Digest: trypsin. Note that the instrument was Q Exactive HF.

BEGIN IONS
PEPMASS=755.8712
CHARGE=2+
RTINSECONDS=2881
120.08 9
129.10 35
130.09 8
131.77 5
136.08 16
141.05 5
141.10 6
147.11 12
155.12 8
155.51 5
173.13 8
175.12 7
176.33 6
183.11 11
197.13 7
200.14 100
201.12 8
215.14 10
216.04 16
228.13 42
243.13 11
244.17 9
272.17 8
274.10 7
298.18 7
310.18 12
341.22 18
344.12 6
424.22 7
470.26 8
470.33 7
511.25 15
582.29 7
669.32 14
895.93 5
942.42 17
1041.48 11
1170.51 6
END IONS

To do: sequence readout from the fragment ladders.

Taking the precursor at m/z 755.8712 with its charge of 2+, we get a neutral mass of 1509.728 Da.

Here is the y series, read from the C-terminus and starting from water plus a proton (19.018):
y1 147.11: +128.09 = K
y2 310.18: +163.07 = Y
y3 424.22: +114.04 = N
y4 511.25: +87.03 = S
y5 582.29: +71.04 = A
y6 669.32: +87.03 = S
y? 942.42: +273.10 = a gap that could be S + W
y? 1041.48: +99.06 = V
y? 1170.51: +129.03 = E
Spacing between the final y ion and MH+: 340.23 = a gap, not read here

Stepping through the b ions from the N-terminus, beginning from a proton (1.007):
b2 228.13: +227.12 = a gap that could be A + R, or L/I + N, or Q + V
b3 341.22: +113.09 = L/I
b4 470.26: +129.04 = E

Reading, N- to C-terminus: {227.12}LEV{273.10}SASNYK (unresolved stretches are given as masses). Mass does not tell L from I, so L stands for either.

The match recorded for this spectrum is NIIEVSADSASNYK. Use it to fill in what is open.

The gap of 227.12 is NI, calculated 227.127.
The gap of 273.10 is SAD, calculated 273.096.
The peptide's calculated mass is 1509.731 Da.

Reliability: secure, 99%
Peak identities:
129.10: y(1)-H2O
130.09: y(1)-NH3
136.08: imm. Y
147.11: y(1)
200.14: a(2)
215.14: internal-IE-CO
228.13: b(2)
243.13: internal-IE
274.10: internal-SAD
310.18: y(2)
341.22: b(3)
424.22: y(3)
470.26: b(4)
511.25: y(4)
582.29: y(5)
669.32: y(6)
942.42: y(9)
1041.48: y(10)
1170.51: y(11)